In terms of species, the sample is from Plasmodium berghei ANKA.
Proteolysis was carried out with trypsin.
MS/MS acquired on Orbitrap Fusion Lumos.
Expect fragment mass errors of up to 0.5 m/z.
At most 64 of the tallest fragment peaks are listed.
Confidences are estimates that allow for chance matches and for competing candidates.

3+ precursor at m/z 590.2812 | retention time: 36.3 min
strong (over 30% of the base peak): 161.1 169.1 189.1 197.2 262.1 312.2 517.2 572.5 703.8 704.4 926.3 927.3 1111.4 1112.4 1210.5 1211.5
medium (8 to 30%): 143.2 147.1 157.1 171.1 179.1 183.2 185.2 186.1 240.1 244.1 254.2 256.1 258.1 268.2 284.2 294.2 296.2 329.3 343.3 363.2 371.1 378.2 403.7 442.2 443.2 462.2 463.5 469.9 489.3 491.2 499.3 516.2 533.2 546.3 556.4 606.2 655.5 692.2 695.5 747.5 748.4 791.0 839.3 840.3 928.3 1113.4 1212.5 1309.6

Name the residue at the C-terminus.
Cysteine, symbol C.

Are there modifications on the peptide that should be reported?
Yep: carbamidomethylation on K8 and carbamidomethylation on C15.

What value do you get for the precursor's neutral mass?
A neutral mass of 1767.822 Da follows from (m/z − 1.00728) × 3.

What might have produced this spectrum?
TSSSPVVK[+57.0215]SFNRNEC[+57.0215] - high, 90%

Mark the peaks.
{"y1+ +C[+57.0215]": 179.1, "y5+": 692.2, "y6+ +F": 839.3, "y7+ +S": 926.3, "y8+ +K[+57.0215]": 1111.4, "y8++": 556.4, "y8+++": 371.1, "y9+ +V": 1210.5, "y9++": 606.2, "y10+ +V": 1309.6, "y10++": 655.5, "y11++ +P": 703.8, "y11+++": 469.9, "y12++ +S": 747.5, "y13++ +S": 791.0, "b2+ +TS": 189.1, "b4+ +SS": 363.2, "b2-H2O+": 171.1, "b3-H2O+": 258.1, "b5-H2O+": 442.2, "a2+": 161.1, "y7++ or y11-H2O+++": 463.5, "y6+ isotope": 840.3, "y7+ isotope": 927.3, "y8+ isotope": 1112.4, "y9+ isotope": 1211.5}

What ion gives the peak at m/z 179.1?
The signal at m/z 179.1 is annotated y1+: the last residue (C), charge 1+.